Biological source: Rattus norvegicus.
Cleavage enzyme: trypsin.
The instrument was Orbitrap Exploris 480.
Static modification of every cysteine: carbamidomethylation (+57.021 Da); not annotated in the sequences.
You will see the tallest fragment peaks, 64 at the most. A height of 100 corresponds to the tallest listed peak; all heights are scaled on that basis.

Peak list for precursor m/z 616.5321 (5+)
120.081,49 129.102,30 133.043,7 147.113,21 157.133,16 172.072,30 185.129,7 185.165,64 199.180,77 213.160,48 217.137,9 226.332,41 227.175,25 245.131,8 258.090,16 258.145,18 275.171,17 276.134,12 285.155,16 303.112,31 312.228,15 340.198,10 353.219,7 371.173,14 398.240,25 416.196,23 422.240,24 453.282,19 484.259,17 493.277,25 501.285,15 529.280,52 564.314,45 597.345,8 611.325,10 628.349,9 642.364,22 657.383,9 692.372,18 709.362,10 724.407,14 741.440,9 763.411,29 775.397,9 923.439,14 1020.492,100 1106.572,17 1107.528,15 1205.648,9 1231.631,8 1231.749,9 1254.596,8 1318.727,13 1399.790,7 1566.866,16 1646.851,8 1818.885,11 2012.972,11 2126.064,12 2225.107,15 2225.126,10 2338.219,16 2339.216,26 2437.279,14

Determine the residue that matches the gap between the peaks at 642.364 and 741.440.
The gap equals 99.076 and corresponds to valine (V), which has a residue mass of 99.068.

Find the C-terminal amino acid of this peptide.
Lysine, written K.

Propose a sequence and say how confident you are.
{"LLGNMIVIVLGHHLGKEFSPCAQAAFQK": 0.99}

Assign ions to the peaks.
* 120.081 = imm. F
* 129.102 = y1-H2O
* 133.043 = imm. C(cam)
* 147.113 = y1
* 172.072 = int. GN
* 185.165 = int. IV-CO
* 199.180 = a2
* 213.160 = int. IV
* 217.137 = int. MI-CO
* 227.175 = b2
* 245.131 = int. MI
* 258.090 = int. PC
* 258.145 = y2-NH3
* 275.171 = y2
* 276.134 = int. FQ
* 285.155 = int. LGN
* 303.112 = int. GNM
* 312.228 = int. VIV
* 398.240 = b4
* 416.196 = int. LGNM
* 422.240 = y3
* 493.277 = y4
* 501.285 = a5
* 529.280 = b5
* 564.314 = y5
* 642.364 = b6
* 692.372 = y6
* 709.362 = y19+++
* 724.407 = b7-NH3
* 741.440 = b7
* 763.411 = y7
* 923.439 = y8
* 1020.492 = y9
* 1107.528 = y10
* 1254.596 = y11
* 1818.885 = y16
* 2012.972 = y18
* 2126.064 = y19
* 2225.126 = y20
* 2338.219 = y21
* 2339.216 = y21 iso1
* 2437.279 = y22

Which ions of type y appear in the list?
y1, y2, y3, y4, y5, y6, y7, y8, y9, y10, y11, y16, y18, y19, y20, y21 and y22.

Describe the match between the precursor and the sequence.
Computed m/z 616.5334, giving -2.1 ppm error.

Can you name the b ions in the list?
b2, b4, b5, b6 and b7.

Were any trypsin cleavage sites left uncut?
Missed sites: 1, after K16.